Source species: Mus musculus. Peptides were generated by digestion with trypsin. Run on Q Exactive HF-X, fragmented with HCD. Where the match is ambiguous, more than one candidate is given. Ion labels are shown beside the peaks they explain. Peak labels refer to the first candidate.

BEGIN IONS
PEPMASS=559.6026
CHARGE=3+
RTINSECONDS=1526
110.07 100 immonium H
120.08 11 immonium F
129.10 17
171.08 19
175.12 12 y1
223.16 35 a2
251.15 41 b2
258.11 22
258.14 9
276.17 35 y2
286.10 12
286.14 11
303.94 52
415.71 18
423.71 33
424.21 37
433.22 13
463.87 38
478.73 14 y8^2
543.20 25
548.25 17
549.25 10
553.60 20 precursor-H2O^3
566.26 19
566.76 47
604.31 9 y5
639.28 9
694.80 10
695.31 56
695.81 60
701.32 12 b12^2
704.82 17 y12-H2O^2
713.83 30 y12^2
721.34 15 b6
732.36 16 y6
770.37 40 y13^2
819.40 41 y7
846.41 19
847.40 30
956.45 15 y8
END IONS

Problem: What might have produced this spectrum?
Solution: HLEGHFHSQQAETR [99%]

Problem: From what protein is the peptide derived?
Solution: Insulin-like peptide INSL5 (Insl5, Q9WUG6), residues 49 to 62.

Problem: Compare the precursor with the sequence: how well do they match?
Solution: That is an error of +2.7 ppm, since the calculated m/z is 559.6011.